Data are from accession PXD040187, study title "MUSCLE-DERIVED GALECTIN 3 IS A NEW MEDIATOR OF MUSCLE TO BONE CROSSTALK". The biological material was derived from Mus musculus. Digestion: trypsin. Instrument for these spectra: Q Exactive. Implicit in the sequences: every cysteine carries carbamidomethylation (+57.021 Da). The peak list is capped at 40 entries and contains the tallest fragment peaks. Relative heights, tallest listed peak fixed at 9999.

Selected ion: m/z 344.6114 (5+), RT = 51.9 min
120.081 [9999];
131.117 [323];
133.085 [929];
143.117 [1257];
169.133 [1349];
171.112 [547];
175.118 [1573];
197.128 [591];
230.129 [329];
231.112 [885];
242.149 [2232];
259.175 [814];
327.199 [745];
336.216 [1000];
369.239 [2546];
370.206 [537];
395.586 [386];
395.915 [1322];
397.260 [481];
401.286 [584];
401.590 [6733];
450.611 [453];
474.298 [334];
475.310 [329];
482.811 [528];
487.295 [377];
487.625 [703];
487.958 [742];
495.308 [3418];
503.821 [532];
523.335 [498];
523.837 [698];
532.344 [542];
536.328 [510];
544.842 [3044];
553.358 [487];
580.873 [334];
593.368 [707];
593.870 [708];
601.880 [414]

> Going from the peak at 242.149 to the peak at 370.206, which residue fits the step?
gap=128.057; residue=glutamine (Q); residue mass=128.059

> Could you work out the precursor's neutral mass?
Result 1718.021 Da; calc: (m/z − 1.00728) × 5.

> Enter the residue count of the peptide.
Number of residues: 15.

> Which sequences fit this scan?
  AGLQFPVGRVHRLLR (99%)

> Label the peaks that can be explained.
* 120.081 = immonium F
* 143.117 = int GL-CO
* 169.133 = int PV-CO
* 171.112 = int GL
* 175.118 = y1
* 197.128 = int PV
* 242.149 = b3
* 336.216 = y8^3
* 369.239 = y9^3
* 370.206 = b4
* 397.260 = y6^2
* 401.286 = y3
* 401.590 = y10^3
* 450.611 = y11^3
* 475.310 = y7^2
* 495.308 = y8-NH3^2
* 503.821 = y8^2
* 544.842 = y9-NH3^2
* 553.358 = y9^2
* 593.368 = y10-NH3^2
* 593.870 = y10-NH3^2 13C
* 601.880 = y10^2

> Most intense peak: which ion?
The peak at m/z 120.081 belongs to immonium F, i.e. the immonium ion of phenylalanine.

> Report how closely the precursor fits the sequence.
By calculation the m/z is 344.6116, which means an error of -0.6 ppm.

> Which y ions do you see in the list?
y1, y3, y6, y7, y8, y9, y10 and y11.